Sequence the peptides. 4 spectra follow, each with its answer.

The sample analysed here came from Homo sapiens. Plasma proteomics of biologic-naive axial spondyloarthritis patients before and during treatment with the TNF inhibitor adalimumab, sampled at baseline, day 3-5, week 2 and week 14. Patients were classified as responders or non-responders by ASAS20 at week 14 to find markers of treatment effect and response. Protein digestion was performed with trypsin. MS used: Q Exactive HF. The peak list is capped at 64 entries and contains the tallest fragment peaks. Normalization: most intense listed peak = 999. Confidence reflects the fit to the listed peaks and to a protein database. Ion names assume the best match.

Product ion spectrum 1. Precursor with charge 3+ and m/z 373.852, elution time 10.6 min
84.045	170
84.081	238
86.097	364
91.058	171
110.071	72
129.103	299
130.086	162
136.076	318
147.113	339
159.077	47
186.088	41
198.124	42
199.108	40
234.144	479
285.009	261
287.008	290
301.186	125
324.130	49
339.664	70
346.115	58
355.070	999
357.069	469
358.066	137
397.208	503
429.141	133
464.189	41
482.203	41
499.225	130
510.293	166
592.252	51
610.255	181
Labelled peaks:
y1: 147.11
y2: 234.14
y3: 397.21
y3++: 199.11
y4: 510.29
b3: 324.13
b5: 482.20
b6: 610.26
y1-H2O: 129.10
y1-NH3: 130.09
b5-H2O: 464.19
b6-H2O: 592.25
a2: 159.08
internal-GQ: 186.09
imm. E-H2O: 84.05
imm. K-NH3: 84.08
imm. L/I: 86.10
imm. H: 110.07
imm. Y: 136.08
Matches: {"GEHTGQLYSK": 0.99}

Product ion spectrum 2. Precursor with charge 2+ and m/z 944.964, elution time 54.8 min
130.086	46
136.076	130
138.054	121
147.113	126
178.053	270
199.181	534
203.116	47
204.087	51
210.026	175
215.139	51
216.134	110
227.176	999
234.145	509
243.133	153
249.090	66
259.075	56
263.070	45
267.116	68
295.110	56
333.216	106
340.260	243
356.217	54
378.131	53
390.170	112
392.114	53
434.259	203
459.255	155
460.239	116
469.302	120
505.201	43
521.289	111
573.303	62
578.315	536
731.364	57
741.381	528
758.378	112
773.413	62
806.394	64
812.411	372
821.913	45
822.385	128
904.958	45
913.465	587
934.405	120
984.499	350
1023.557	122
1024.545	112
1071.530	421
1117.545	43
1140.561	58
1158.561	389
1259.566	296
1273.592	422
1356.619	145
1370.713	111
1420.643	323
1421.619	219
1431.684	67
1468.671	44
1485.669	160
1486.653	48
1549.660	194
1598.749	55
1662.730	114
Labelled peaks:
y1: 147.11
y2: 234.15
y3: 333.22
y4: 434.26
y5: 521.29
y6: 578.32
y7: 741.38
y8: 812.41
y9: 913.47
y10: 984.50
y11: 1071.53
y12: 1158.56
y13: 1273.59
y14: 1420.64
y15: 1549.66
y16: 1662.73
b2: 227.18
b3: 340.26
b4: 469.30
b6: 731.36
y1-NH3: 130.09
y2-H2O: 216.13
y12-H2O: 1140.56
y14-CH4SO: 1356.62
y15-CH4SO: 1485.67
y16-CH4SO: 1598.75
a2: 199.18
internal-LQ[Deamidated]-CO: 215.14
internal-LQ[Deamidated]: 243.13
internal-M[Oxidation]D: 263.07
internal-LLQ[Deamidated]: 356.22
internal-LQ[Deamidated]M[Oxidation]: 390.17
internal-Q[Deamidated]M[Oxidation]D: 392.11
imm. Y: 136.08
Matches: {"LLLQ[Deamidated]M[Oxidation]DSSATAYGSTVSK": 0.99}

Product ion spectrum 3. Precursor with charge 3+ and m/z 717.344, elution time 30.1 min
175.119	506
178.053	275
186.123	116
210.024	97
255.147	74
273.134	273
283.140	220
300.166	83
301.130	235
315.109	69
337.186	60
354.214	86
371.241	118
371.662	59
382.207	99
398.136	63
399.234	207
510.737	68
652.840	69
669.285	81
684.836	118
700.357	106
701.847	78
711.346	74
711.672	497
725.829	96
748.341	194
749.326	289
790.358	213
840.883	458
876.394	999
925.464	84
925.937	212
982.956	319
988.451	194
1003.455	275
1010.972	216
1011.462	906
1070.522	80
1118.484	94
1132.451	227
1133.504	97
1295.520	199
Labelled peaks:
y1: 175.12
y6: 749.33
y8++: 510.74
y11++: 669.29
y12++: 725.83
y13++: 790.36
y14++: 840.88
y15++: 876.39
y16++: 925.94
y17++: 982.96
y18++: 1011.46
b2: 186.12
b3: 300.17
b4: 399.23
b7: 700.36
b18++: 988.45
y9-NH3: 1132.45
b3-NH3: 283.14
b4-NH3: 382.21
a4: 371.24
prec-H2O+++: 711.35
prec-NH3+++: 711.67
Matches: {"KGNVATEISTERDLGQ[Deamidated]C[Carbamidomethyl]DR": 0.90}

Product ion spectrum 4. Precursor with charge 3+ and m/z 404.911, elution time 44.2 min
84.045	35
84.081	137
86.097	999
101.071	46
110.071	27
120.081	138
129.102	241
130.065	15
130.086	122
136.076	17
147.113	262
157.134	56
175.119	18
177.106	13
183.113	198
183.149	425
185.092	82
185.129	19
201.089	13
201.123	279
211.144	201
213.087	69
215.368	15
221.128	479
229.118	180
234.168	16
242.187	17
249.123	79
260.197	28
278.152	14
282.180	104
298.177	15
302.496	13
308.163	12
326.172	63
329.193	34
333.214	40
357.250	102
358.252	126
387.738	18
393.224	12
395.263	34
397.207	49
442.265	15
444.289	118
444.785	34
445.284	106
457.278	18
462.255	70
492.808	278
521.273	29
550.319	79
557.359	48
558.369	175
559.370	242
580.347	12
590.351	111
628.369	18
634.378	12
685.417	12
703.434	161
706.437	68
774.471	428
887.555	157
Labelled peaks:
y1: 147.11
y3: 333.21
y4: 462.26
y5: 590.35
y6: 703.43
y7: 774.47
y7++: 387.74
y8: 887.56
y9++: 492.81
y10++: 550.32
b2: 229.12
b3: 326.17
y1-H2O: 129.10
y1-NH3: 130.09
y6-H2O: 685.42
b3-H2O: 308.16
a2: 201.12
a3: 298.18
internal-LA-CO: 157.13
internal-PL-CO: 183.15
internal-N[Deamidated]P-CO: 185.09
internal-LA: 185.13
internal-PL: 211.14
internal-N[Deamidated]P: 213.09
internal-LK: 242.19
internal-PLA: 282.18
internal-PLAL: 395.26
internal-N[Deamidated]PLA: 397.21
internal-ALKE: 442.27
imm. E-H2O: 84.05
imm. K-NH3: 84.08
imm. L/I: 86.10
Matches: {"IN[Deamidated]PLALKESVK": 0.99}